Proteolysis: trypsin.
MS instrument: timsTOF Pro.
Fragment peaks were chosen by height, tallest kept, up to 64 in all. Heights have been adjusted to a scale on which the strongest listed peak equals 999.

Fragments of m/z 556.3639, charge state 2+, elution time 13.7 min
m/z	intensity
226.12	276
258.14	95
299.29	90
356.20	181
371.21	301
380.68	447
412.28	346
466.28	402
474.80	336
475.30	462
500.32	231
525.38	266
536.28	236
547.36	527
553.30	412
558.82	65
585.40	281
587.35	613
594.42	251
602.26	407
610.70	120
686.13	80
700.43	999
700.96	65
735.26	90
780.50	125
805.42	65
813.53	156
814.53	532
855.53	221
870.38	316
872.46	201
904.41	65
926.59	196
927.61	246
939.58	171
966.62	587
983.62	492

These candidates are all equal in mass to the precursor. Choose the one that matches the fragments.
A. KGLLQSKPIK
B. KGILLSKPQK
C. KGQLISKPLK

B, that is, KGILLSKPQK.

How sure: 99%
Identified fragments:
- y_6, 700.43
- y_5, 587.35
- precursor-18^2, 547.36
- y_9, 983.62
- b_4, 412.28
- b_9-17^2, 474.80
- b_5, 525.38
- y_4, 500.32
- y_8, 926.59
- y_7, 813.53
- y_2-17, 258.14